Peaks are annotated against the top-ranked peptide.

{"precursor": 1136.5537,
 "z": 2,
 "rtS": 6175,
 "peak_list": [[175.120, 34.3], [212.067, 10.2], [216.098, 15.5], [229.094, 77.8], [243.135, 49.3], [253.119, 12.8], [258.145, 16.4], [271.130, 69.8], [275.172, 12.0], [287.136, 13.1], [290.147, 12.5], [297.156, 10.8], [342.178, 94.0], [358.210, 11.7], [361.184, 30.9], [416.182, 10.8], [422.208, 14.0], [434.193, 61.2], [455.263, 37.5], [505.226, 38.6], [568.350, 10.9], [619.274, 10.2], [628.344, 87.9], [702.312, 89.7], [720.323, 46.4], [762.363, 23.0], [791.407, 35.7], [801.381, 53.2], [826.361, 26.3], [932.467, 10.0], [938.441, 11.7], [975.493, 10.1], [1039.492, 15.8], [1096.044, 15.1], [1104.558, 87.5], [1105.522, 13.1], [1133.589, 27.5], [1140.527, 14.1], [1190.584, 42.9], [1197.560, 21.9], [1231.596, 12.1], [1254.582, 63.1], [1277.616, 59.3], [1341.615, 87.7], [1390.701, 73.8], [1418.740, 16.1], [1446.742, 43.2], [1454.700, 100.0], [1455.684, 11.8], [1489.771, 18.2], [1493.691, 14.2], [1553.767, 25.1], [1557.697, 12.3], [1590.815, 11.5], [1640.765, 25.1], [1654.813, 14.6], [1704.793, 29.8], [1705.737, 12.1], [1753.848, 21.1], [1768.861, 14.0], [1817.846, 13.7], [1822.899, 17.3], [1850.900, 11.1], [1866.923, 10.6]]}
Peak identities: {"y2 +QK": 275.17, "y3 +M[Oxidation]": 422.21, "y6 +PC[Carbamidomethyl]F": 826.36, "y12": 1557.70, "y14 +LF": 1817.85, "b2 +NN": 229.09, "b3 +L": 342.18, "b4 +L": 455.26, "b5 +L": 568.35, "b12": 1446.74, "b15 +PC[Carbamidomethyl]F": 1850.90, "y2-NH3": 258.15, "y3-CH4SO": 358.21, "y6-CH4SO": 762.36, "y10-CH4SO": 1231.60, "y12-CH4SO": 1493.69, "y13-CH4SO": 1640.77, "y14-CH4SO": 1753.85, "y15-CH4SO": 1866.92, "b2-NH3": 212.07, "a12": 1418.74, "a15": 1822.90, "precursor-CH4SO^2": 1104.56}
First choice: NNLLLFFDRPSEPC[Carbamidomethyl]FM[Oxidation]QK (confidence 0.99)
Calculated mass: 2271.0816 Da | Precursor mass error: +4.9 ppm | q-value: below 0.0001 | Order not fixed by the main ion series: F7-E12, P13-F15, Q17-K18

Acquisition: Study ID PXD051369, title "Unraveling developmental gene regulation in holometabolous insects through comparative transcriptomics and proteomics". Sample organism: Bombyx mori. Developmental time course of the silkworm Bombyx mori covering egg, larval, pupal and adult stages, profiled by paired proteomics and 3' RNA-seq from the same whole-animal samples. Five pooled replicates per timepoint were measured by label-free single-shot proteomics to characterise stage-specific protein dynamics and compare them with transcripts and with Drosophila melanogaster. Experimental condition: material: whole animal; time: pupa, day 3 post-pupation; stage: pupa. Proteins were subjected to digestion with trypsin. Setup: Orbitrap Exploris 480, HCD.